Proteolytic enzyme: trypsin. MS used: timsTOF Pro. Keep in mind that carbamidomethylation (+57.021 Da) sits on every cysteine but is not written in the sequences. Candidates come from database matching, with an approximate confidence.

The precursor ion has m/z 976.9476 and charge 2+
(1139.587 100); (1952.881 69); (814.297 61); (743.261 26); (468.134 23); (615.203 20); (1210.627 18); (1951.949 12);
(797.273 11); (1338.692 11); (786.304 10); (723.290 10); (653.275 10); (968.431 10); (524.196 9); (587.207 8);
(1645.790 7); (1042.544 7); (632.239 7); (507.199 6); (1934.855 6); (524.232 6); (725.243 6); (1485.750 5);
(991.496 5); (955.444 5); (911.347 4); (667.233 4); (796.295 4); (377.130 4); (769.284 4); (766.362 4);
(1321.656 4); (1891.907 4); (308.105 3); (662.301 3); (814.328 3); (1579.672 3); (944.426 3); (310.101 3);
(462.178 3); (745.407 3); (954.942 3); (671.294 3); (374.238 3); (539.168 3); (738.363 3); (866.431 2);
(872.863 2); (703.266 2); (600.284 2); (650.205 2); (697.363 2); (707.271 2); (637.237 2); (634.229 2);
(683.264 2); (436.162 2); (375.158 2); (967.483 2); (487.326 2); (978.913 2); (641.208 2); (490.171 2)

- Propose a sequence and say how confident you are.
  CFCFQAPPAEEELVQK
Confidence: 99%

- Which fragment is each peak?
  1139.587	y10
1952.881	parent
814.297	b6
743.261	b5
468.134	b3
615.203	b4
1210.627	y11
797.273	b6-NH3
1338.692	y12
786.304	a6
653.275	PPAEEE internal
968.431	parent-NH3++
587.207	a4
1645.790	y14
1042.544	y9
507.199	CFQA internal
524.232	PPAEE internal
725.243	b5-H2O
1485.750	y13
911.347	b7
796.295	b6-H2O
1321.656	y12-NH3
308.105	b2
1579.672	b13
745.407	y6
374.238	y3
436.162	CFQ internal
487.326	y4